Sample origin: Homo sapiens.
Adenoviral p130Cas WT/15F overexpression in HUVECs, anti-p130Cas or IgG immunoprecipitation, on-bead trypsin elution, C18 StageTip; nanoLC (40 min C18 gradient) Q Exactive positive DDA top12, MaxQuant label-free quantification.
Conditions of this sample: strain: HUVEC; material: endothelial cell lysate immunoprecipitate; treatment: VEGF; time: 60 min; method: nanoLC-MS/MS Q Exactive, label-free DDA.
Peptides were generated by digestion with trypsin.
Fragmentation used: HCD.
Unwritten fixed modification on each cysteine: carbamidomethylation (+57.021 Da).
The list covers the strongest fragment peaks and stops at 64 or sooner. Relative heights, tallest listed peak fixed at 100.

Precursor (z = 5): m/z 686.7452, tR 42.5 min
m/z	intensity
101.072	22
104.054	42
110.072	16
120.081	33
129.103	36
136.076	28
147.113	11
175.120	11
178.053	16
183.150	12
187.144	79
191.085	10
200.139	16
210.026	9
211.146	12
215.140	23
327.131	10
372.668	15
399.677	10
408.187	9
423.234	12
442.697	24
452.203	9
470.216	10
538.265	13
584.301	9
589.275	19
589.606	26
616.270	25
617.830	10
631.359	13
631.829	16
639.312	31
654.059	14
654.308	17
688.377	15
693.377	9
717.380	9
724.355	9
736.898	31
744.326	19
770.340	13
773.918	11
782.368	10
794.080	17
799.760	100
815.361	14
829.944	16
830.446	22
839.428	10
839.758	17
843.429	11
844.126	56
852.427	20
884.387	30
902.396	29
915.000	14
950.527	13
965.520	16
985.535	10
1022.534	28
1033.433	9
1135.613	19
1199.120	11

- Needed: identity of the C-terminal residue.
  Arginine (R).

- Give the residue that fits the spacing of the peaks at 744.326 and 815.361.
  The residue mass of alanine (A) is 71.037, which matches the gap of 71.035.

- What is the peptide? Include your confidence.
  {"ERNTDQASMPDNTAAQKVSHLLGINVTDFTR": "99%"}

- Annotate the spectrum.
  799.760 (y(22)^3), 104.054 (imm(M)), 120.081 (imm(F)), 736.898 (y(13)^2), 639.312 (y(5)), 884.387 (b(8)-H2O), 902.396 (b(8)), 1022.534 (y(9)), 616.270 (b(5)), 442.697 (b(8)-H2O^2), 101.072 (imm(Q)), 852.427 (y(7)), 744.326 (b(6)), 1135.613 (y(10)), 110.072 (imm(H)), 965.520 (y(8)), 372.668 (b(6)^2), 815.361 (b(7)), 538.265 (y(4)), 423.234 (y(3)), 1199.120 (y(22)^2), 843.429 (y(23)^3), 175.120 (y(1)), 399.677 (b(7)-NH3^2), 985.535 (y(18)^2), 327.131 (int. PDN), 1033.433 (b(9)), 408.187 (b(7)^2), 693.377 (y(12)^2)

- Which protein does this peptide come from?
  Myosin-9 (MYH9, P35579), residues 357 to 387.

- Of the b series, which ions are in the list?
  b5, b6, b7, b8 and b9.

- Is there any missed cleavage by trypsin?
  2; cleavage was missed after R2 and K17.

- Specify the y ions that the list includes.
  y1, y3, y4, y5, y7, y8, y9, y10, y12, y13, y18, y22 and y23.